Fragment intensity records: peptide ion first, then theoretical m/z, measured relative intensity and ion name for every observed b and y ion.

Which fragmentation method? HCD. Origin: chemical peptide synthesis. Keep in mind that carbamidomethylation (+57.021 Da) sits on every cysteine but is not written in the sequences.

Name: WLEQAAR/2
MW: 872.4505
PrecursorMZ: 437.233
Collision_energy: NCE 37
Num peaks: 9
175.119 387 y(1)
246.156 97 y(2)
300.171 159 b(2)
317.193 142 y(3)
445.252 460 y(4)
557.272 89 b(4)
574.294 999 y(5)
628.309 16 b(5)
687.378 819 y(6)

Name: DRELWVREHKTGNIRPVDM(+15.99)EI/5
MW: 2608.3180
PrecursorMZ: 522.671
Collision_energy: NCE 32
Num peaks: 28
132.102 570 y(1)
201.093 17 b(3)²⁺
272.135 20 b(2)
350.674 43 b(5)²⁺
400.208 64 b(6)²⁺
401.178 42 b(3)
407.876 10 b(9)³⁺
438.218 12 y(7)²⁺
450.574 672 b(10)³⁺
463.578 43 y(12)³⁺
478.259 157 b(7)²⁺
484.257 268 b(11)³⁺
494.760 111 y(8)²⁺
503.264 81 b(12)³⁺
514.262 150 b(4)
541.278 42 b(13)³⁺
542.780 114 b(8)²⁺
578.973 26 b(14)³⁺
604.312 251 y(15)³⁺
611.310 293 b(9)²⁺
631.006 87 b(15)³⁺
675.357 108 b(10)²⁺
696.380 128 b(17)³⁺
700.341 148 b(5)
734.722 999 b(18)³⁺
754.392 21 b(12)²⁺
763.393 45 y(13)²⁺
783.734 321 b(19)³⁺

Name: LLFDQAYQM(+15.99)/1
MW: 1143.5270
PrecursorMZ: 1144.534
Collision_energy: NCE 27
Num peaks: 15
166.053 100 y(1)
227.175 226 b(2)
294.112 889 y(2)
374.244 101 b(3)
457.175 911 y(3)
489.271 285 b(4)
528.212 443 y(4)
617.329 323 b(5)
656.271 193 y(5)
688.366 999 b(6)
771.298 100 y(6)
851.430 482 b(7)
918.366 112 y(7)
979.488 242 b(8)
1031.450 18 y(8)

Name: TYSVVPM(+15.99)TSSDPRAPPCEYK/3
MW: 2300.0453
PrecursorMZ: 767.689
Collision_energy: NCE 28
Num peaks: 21
147.113 20 y(1)
265.118 190 b(2)
310.176 45 y(2)
352.150 84 b(3)
451.219 82 b(4)
550.287 57 b(5)
559.277 428 y(9)²⁺
754.346 24 y(13)²⁺
754.856 20 b(14)²⁺
793.355 25 y(6)
794.375 7 b(7)
827.864 22 y(14)²⁺
864.392 36 y(7)
876.390 999 y(15)²⁺
895.423 8 b(8)
925.924 225 y(16)²⁺
975.458 53 y(17)²⁺
1018.974 225 y(18)²⁺
1020.493 67 y(8)
1117.546 324 y(9)
1184.514 9 b(11)

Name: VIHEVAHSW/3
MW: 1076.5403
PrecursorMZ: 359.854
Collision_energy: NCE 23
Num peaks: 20
175.613 6 b(3)²⁺
205.097 47 y(1)
213.160 16 b(2)
240.134 15 b(4)²⁺
289.668 3 b(5)²⁺
292.129 108 y(2)
300.150 3 y(5)²⁺
350.219 43 b(3)
393.716 51 b(7)²⁺
429.188 24 y(3)
433.201 362 y(7)²⁺
437.233 41 b(8)²⁺
479.261 37 b(4)
489.743 999 y(8)²⁺
500.225 67 y(4)
578.330 8 b(5)
599.294 34 y(5)
649.367 23 b(6)
728.336 103 y(6)
865.395 7 y(7)